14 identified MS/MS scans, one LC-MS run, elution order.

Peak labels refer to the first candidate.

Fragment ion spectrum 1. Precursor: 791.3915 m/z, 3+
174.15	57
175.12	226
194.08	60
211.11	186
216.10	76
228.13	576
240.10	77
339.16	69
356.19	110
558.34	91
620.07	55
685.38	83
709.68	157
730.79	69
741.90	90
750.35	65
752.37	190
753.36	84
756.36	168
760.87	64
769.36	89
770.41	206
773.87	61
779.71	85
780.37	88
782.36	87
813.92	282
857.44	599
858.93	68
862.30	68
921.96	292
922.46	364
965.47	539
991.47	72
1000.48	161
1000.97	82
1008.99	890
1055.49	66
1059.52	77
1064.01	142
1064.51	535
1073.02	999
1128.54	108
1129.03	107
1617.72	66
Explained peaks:
y1+ 175.12
b2-NH3+ 211.11
internal QS 216.10
b2+ 228.13
b3-NH3+ 339.16
b3+ 356.19
y5+ 558.34
y14++ 741.90
y15++ 770.41
y16++ 813.92
y17++ 857.44
y18++ 921.96
y18++ iso1 922.46
y19++ 965.47
y20-NH3++ 1000.48
y20++ 1008.99
y21-H2O++ 1064.01
y21-NH3++ 1064.51
y21++ 1073.02
y22-NH3++ 1128.54
Candidate peptides:
1. VQQSSESSGNSRPQAEAAPGTKR (90%)
Mods: none
Intensity explained: 75%
Cleavages seen: 10 of 22
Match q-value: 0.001
Source protein: Zinc finger CCCH domain-containing protein 11A (Zc3h11a, Q6NZF1)
Species: Mus musculus
Measured neutral mass: 2371.153 Da

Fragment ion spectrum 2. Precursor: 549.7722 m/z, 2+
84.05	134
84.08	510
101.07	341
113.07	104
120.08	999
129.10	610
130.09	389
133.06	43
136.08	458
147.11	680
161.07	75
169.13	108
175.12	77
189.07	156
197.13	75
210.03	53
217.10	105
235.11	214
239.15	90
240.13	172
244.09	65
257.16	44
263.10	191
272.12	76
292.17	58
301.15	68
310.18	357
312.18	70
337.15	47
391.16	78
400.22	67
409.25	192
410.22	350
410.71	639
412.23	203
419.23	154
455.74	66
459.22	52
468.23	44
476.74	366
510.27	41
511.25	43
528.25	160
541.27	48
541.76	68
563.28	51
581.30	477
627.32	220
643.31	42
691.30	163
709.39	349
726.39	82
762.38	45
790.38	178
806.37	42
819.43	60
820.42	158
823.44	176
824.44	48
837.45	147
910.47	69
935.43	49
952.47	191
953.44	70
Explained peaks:
imm E-H2O 84.05
a2+ 161.07
y1+ 175.12
b2+ 189.07
y2+ 312.18
y7++ 412.23
y8++ 455.74
y4+ 528.25
y5+ 627.32
y6+ 726.39
y7+ 823.44
y8+ 910.47
Candidate peptides:
1. GMSPVVSEHR (90%)
Mods: none
Intensity explained: 13%
Cleavages seen: 7 of 9
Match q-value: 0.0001
Source protein: Ataxin-2 (Atxn2, O70305)
Species: Mus musculus
Measured neutral mass: 1097.530 Da
Likely co-fragmented peptide: FDQKGDVYK, charge 2, m/z 550.27; its peaks: y1+ 147.11, b2+ 263.10, y2+ 310.18, b3+ 391.16, y3+ 409.25, y5+ 581.30, y6+ 709.39, b7+ 790.38, y7+ 837.45, y8+ 952.47, b8+ 953.44

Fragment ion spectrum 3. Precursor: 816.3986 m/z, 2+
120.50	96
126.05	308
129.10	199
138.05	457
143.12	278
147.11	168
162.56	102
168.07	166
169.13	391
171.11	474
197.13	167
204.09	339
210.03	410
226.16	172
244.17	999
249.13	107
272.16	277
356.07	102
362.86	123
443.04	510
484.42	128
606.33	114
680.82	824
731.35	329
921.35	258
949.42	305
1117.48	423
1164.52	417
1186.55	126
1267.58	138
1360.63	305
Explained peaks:
y1-H2O+ 129.10
a2+ 143.12
y1+ 147.11
internal PV-CO 169.13
b2+ 171.11
internal PV 197.13
y2-H2O+ 226.16
y2+ 244.17
b3+ 272.16
y14++ 680.82
y15++ 731.35
y10+ 949.42
y12+ 1164.52
y14+ 1360.63
Candidate peptides:
1. AVTPVSQGSNSSSADPK (90%)
Mods: none
Intensity explained: 58%
Cleavages seen: 6 of 16
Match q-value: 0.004
Source protein: B-cell CLL/lymphoma 9 protein (Bcl9, Q9D219)
Species: Mus musculus
Measured neutral mass: 1630.783 Da

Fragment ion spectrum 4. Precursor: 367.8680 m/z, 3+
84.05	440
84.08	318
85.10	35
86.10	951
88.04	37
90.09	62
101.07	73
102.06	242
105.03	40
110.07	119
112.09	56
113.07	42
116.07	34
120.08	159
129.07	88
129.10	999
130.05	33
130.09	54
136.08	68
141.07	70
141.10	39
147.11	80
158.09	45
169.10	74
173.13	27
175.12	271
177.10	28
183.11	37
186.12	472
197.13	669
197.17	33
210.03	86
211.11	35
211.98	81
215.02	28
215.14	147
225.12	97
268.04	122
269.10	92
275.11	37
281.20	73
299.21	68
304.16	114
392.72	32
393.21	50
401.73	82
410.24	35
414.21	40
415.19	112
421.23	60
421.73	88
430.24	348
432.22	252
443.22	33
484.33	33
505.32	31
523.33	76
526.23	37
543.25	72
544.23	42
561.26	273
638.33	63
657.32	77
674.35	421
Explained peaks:
imm E-H2O 84.05
imm K-NH3 84.08
imm L/I 86.10
imm Q 101.07
a1+ 102.06
imm R-NH3 112.09
y1-NH3+ 158.09
y1+ 175.12
internal GK 186.12
a2+ 215.14
b2-H2O+ 225.12
internal LGK 299.21
y2+ 304.16
y6-H2O++ 392.72
y6-NH3++ 393.21
y6++ 401.73
b4-H2O+ 410.24
y3-H2O+ 414.21
y3-NH3+ 415.19
y7-H2O++ 421.23
y7-NH3++ 421.73
y7++ 430.24
y3+ 432.22
b5-H2O+ 523.33
y4-H2O+ 543.25
y4-NH3+ 544.23
y4+ 561.26
y5-NH3+ 657.32
y5+ 674.35
Candidate peptides:
1. ELGKLEQER (99%)
Mods: none
Intensity explained: 60%
Cleavages seen: 7 of 8
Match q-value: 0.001
Source protein: Centriole and centriolar satellite protein OFD1 (Ofd1, Q80Z25)
Species: Mus musculus
Measured neutral mass: 1100.582 Da

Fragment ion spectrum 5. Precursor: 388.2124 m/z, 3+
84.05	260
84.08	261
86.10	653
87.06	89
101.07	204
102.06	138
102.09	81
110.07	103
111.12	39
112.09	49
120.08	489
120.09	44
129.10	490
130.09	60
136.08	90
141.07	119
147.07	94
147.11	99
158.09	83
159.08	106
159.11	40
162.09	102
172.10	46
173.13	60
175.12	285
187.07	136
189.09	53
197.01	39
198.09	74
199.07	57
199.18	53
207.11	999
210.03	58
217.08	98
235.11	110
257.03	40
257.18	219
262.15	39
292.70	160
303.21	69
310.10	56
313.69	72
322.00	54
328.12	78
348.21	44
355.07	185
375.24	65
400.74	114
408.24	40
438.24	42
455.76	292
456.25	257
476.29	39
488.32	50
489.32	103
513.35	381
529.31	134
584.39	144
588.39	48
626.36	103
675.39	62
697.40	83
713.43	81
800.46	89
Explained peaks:
imm E-H2O 84.05
imm K-NH3 84.08
imm L/I 86.10
imm Q 101.07
imm E 102.06
imm R-NH3 112.09
imm F 120.08
y1-NH3+ 158.09
y1+ 175.12
internal SE-CO 189.09
internal SE-H2O 199.07
a2+ 207.11
internal SE 217.08
b2+ 235.11
y4++ 257.18
y5++ 292.70
y2+ 303.21
y6-H2O++ 348.21
y7++ 400.74
y8-H2O++ 455.76
y8-NH3++ 456.25
y4+ 513.35
y5+ 584.39
y6+ 713.43
y7+ 800.46
Candidate peptides:
1. SFQSEAPLKR (99%)
Mods: none
Intensity explained: 63%
Cleavages seen: 7 of 9
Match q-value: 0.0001
Source protein: Centriolar coiled-coil protein of 110 kDa (Ccp110, Q7TSH4)
Species: Mus musculus
Measured neutral mass: 1161.615 Da

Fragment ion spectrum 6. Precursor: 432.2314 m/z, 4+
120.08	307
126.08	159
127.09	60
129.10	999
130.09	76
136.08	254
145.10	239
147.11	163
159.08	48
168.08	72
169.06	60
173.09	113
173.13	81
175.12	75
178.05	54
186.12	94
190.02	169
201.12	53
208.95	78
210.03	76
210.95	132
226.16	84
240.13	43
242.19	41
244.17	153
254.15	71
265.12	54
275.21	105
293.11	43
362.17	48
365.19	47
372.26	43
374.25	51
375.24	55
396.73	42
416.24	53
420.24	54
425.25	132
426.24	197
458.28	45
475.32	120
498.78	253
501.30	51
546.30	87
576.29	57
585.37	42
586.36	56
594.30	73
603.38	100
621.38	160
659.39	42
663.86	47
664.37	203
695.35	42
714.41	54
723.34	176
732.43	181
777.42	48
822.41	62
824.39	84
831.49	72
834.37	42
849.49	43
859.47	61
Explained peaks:
y1-H2O+ 129.10
y1-NH3+ 130.09
a2+ 145.10
y1+ 147.11
b2+ 173.09
y2+ 275.21
internal GGLH 365.19
y4+ 475.32
y5-H2O+ 585.37
y5-NH3+ 586.36
y5+ 603.38
y11++ 663.86
y6-H2O+ 714.41
y6+ 732.43
y14++ 777.42
y7+ 831.49
Candidate peptides:
1. ATGGLHTQEVEQSLKK (90%)
Mods: none
Intensity explained: 36%
Cleavages seen: 8 of 15
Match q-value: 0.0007
Source protein: Supervillin (Svil, Q8K4L3)
Species: Mus musculus
Measured neutral mass: 1724.896 Da

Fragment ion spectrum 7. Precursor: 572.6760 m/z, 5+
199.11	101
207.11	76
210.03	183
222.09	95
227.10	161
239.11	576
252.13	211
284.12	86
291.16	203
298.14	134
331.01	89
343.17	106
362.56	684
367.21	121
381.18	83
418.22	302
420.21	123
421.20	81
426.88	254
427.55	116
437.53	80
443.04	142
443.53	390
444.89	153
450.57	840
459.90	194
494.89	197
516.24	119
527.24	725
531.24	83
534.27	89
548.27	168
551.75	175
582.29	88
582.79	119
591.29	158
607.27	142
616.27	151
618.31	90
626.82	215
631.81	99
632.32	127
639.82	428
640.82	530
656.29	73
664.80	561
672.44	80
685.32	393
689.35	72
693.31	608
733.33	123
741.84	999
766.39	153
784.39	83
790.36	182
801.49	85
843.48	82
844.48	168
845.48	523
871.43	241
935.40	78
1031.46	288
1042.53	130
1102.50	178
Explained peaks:
internal PE-CO 199.11
internal PE 227.10
b2+ 239.11
internal PPG 252.13
internal GPE 284.12
y3+ 291.16
internal PEA 298.14
y6++ 343.17
b3+ 367.21
internal PGPE 381.18
y4+ 420.21
b10+++ 427.55
y12+++ 443.53
b11+++ 459.90
y14+++ 494.89
y9++ 516.24
y15+++ 527.24
y5-NH3+ 531.24
b8++ 534.27
y5+ 548.27
y10++ 551.75
b9-H2O++ 582.29
b9-H2O++ iso1 582.79
b9++ 591.29
y11-H2O++ 607.27
y11++ 616.27
b10-H2O++ 631.81
b10-NH3++ 632.32
b10++ 640.82
y12-NH3++ 656.29
y12++ 664.80
y6+ 685.32
b11++ 689.35
y13++ 693.31
y14-NH3++ 733.33
y14++ 741.84
b13++ 766.39
y7+ 784.39
y15++ 790.36
y8+ 871.43
y9+ 1031.46
y10+ 1102.50
Candidate peptides:
1. THKWEQKENVPPGPEAC(+57.02)SVHQEGSK (99%)
Mods: carbamidomethylation on C17
Intensity explained: 66%
Cleavages seen: 17 of 24
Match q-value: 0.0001
Source protein: LIM domain and actin-binding protein 1 (Lima1, Q9ERG0)
Species: Mus musculus
Measured neutral mass: 2858.344 Da

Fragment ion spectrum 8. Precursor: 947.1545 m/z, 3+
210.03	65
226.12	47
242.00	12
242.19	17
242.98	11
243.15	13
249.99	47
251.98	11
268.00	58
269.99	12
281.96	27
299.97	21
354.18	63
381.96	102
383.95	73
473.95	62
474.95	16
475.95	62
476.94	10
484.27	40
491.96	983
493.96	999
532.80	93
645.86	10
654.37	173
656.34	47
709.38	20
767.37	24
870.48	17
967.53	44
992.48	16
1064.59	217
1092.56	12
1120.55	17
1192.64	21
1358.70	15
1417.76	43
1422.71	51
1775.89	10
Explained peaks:
y9++ 484.27
y10++ 532.80
b5+ 656.34
y13++ 709.38
y8+ 870.48
y9+ 967.53
y10+ 1064.59
y20++ 1092.56
y11+ 1192.64
b12-CH4SO+ 1358.70
y13+ 1417.76
b12+ 1422.71
b15+ 1775.89
Candidate peptides:
1. (+42.01)-M(+15.99)LKPQPPQQTSQPQQPPPTQQAVAR (90%)
Mods: acetylation on the N-terminus and oxidation on M1
Intensity explained: 18%
Cleavages seen: 6 of 24
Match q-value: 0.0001
Source protein: Ataxin-2-like protein (Atxn2l, Q7TQH0)
Species: Mus musculus
Measured neutral mass: 2838.442 Da

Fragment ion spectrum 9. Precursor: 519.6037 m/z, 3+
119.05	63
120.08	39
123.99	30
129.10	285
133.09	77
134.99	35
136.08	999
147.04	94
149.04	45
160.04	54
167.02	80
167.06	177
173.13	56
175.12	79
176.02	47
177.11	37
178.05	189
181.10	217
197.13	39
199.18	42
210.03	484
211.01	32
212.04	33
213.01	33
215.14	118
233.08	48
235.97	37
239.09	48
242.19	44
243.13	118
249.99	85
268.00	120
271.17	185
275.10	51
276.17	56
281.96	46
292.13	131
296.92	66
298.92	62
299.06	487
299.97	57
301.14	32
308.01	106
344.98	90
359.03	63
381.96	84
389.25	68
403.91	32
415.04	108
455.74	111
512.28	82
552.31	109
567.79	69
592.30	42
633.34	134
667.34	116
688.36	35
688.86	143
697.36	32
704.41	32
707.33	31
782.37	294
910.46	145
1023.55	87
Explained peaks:
imm Y 136.08
y1+ 175.12
b2-NH3+ 275.10
y2+ 276.17
b2+ 292.13
y3+ 389.25
y7++ 455.74
y8++ 512.28
y4+ 552.31
y9-H2O++ 567.79
y10++ 633.34
y5+ 667.34
y11-H2O++ 688.36
y11-NH3++ 688.86
y11++ 697.36
y6+ 782.37
y7+ 910.46
y8+ 1023.55
Candidate peptides:
1. YQLELKDDYITR (99%)
Mods: none
Intensity explained: 39%
Cleavages seen: 10 of 11
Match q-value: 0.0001
Source protein: Centriole and centriolar satellite protein OFD1 (Ofd1, Q80Z25)
Species: Mus musculus
Measured neutral mass: 1555.789 Da

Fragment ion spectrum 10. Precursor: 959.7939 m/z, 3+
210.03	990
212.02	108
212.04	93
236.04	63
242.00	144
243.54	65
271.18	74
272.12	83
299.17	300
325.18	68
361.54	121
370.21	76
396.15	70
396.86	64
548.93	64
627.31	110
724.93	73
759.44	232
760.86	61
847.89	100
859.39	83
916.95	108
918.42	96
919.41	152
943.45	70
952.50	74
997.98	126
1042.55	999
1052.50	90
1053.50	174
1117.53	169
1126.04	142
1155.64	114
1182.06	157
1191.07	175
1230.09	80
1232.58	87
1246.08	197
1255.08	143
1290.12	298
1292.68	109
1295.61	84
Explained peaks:
a3+ 271.18
b3+ 299.17
b4+ 370.21
internal HEE 396.15
b6+ 627.31
y6+ 759.44
b16++ 918.42
y17++ 997.98
y9+ 1042.55
y18-NH3++ 1053.50
y19-NH3++ 1117.53
y19++ 1126.04
y10+ 1155.64
y20-NH3++ 1182.06
y21-NH3++ 1246.08
y22++ 1290.12
y11+ 1292.68
Candidate peptides:
1. ANIAQEQQYGSHEEHLPADLETLQR (90%)
Mods: none
Intensity explained: 52%
Cleavages seen: 8 of 24
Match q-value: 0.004
Source protein: Gap junction gamma-1 protein (Gjc1, P28229)
Species: Mus musculus
Measured neutral mass: 2876.360 Da

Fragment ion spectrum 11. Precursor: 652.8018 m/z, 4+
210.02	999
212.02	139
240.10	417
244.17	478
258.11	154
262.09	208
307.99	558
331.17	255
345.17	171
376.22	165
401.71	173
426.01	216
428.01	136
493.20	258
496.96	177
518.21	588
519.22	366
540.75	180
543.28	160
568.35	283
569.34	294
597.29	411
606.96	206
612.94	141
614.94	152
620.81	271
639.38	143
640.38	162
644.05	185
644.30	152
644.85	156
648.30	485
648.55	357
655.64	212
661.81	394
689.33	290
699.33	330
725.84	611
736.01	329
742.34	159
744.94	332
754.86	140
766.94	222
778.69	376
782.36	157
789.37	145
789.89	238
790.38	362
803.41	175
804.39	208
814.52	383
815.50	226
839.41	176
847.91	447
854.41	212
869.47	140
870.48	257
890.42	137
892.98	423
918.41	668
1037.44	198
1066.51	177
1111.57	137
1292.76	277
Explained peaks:
b2-NH3+ 240.10
y9++ 540.75
y10++ 597.29
precursor-H2O++++ 648.30
precursor-NH3++++ 648.55
y16+++ 655.64
y11++ 661.81
y17+++ 699.33
y12++ 725.84
y13++ 789.89
y14++ 854.41
Candidate peptides:
1. QQQQMEQEKQELMASMEEARR (90%)
Mods: none
Intensity explained: 22%
Cleavages seen: 8 of 20
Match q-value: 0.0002
Source protein: Plectin (Plec, Q9QXS1)
Species: Mus musculus
Measured neutral mass: 2607.178 Da

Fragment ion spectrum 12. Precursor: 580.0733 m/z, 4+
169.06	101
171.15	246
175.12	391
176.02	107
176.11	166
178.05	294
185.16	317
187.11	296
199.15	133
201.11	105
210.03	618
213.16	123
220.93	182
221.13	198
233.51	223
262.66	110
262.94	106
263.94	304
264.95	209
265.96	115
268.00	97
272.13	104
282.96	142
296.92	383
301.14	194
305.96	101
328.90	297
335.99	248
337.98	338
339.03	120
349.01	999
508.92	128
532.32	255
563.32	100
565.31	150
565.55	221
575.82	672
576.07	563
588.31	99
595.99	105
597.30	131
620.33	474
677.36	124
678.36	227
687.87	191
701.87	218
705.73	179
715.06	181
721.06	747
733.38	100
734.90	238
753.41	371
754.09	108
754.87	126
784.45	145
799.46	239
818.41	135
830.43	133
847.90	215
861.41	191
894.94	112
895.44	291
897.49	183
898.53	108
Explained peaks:
y1+ 175.12
b5++ 262.66
y4+ 532.32
b10++ 563.32
precursor-NH3++++ 575.82
precursor-NH3++++ iso1 576.07
y9-NH3++ 588.31
b15+++ 595.99
b11++ 620.33
b17+++ 677.36
y10++ 678.36
b12++ 701.87
b18+++ 715.06
y18+++ 721.06
b7-NH3+ 733.38
y11++ 734.90
y12++ 784.45
y6-NH3+ 799.46
y14++ 897.49
y7-NH3+ 898.53
Candidate peptides:
1. RPGGRPEVIYNYVQRPFIR (99%)
Mods: none
Intensity explained: 36%
Cleavages seen: 11 of 18
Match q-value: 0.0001
Source protein: BTB/POZ domain-containing protein 10 (Btbd10, Q80X66)
Species: Mus musculus
Measured neutral mass: 2316.264 Da

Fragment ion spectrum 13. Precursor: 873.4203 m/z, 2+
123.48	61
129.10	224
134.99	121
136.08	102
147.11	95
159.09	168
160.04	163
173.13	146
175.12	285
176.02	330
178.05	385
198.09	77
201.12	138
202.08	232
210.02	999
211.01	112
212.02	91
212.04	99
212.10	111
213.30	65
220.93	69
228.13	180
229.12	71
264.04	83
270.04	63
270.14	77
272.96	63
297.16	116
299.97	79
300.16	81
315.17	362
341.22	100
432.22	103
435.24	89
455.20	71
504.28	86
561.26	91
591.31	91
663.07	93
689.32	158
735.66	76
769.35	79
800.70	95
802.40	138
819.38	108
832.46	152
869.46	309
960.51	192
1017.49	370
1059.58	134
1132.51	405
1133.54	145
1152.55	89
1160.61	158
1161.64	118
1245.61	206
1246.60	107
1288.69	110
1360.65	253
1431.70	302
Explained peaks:
y1+ 175.12
b2+ 202.08
b3-H2O+ 297.16
internal LAD 300.16
b3+ 315.17
y3+ 432.22
y4+ 561.26
y5+ 689.32
y6+ 802.40
y8+ 1017.49
y9+ 1132.51
y10+ 1245.61
y11+ 1360.65
y12+ 1431.70
Candidate peptides:
1. NSLADLDSQLQEQER (99%)
Mods: none
Intensity explained: 32%
Cleavages seen: 11 of 14
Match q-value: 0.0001
Measured neutral mass: 1744.826 Da

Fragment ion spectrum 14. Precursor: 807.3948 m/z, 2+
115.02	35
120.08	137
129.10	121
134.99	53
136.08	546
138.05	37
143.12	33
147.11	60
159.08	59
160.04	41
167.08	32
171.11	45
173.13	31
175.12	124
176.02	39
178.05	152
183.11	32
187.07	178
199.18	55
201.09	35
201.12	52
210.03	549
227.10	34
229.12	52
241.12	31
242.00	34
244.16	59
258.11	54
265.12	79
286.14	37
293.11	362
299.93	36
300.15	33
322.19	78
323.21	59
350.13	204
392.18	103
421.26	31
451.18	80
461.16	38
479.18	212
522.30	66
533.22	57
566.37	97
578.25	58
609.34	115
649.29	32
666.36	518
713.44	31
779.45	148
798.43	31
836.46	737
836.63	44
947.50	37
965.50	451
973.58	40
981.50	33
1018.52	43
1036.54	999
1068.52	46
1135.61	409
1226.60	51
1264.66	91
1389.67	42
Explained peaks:
imm F 120.08
imm Y 136.08
internal VA-CO 143.12
a2+ 159.08
internal VA 171.11
internal TV-CO 173.13
y1+ 175.12
internal TV-H2O 183.11
b2+ 187.07
internal AE 201.09
internal TV 201.12
internal EV 229.12
internal AEG 258.11
internal EY-CO 265.12
internal EY 293.11
internal EVA 300.15
y2+ 322.19
b3+ 350.13
internal YEV 392.18
y3+ 421.26
a4+ 451.18
b4-H2O+ 461.16
b4+ 479.18
y4+ 522.30
b5+ 578.25
y5+ 609.34
y6+ 666.36
y7+ 779.45
y8+ 836.46
y9-H2O+ 947.50
y9+ 965.50
y10-H2O+ 1018.52
y10+ 1036.54
y11+ 1135.61
y12+ 1264.66
Candidate peptides:
1. GEYEVAEGIGSTVFR (99%)
Mods: none
Intensity explained: 76%
Cleavages seen: 13 of 14
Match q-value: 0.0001
Source protein: BTB/POZ domain-containing protein 10 (Btbd10, Q80X66)
Species: Mus musculus
Measured neutral mass: 1612.775 Da

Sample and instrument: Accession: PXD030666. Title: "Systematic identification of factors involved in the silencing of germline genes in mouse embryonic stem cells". This sample is of Mus musculus origin. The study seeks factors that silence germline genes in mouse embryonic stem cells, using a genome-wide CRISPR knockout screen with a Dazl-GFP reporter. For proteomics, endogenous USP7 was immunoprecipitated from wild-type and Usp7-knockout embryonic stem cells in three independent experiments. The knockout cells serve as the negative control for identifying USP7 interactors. Lysis in Tris/NaCl/Triton buffer with sonication; anti-USP7 immunoprecipitation on Protein A/G magnetic beads; SDS elution; trypsin digestion; nanoLC-MS/MS on EASY-nLC 1000 coupled to a Q Exactive Plus. Sample conditions: material: embryonic stem cells; genotype: Usp7 knockout; treatment: anti-USP7 immunoprecipitation; extract: USP7 immunoprecipitate. Protease used: trypsin. MS used: Q Exactive Plus.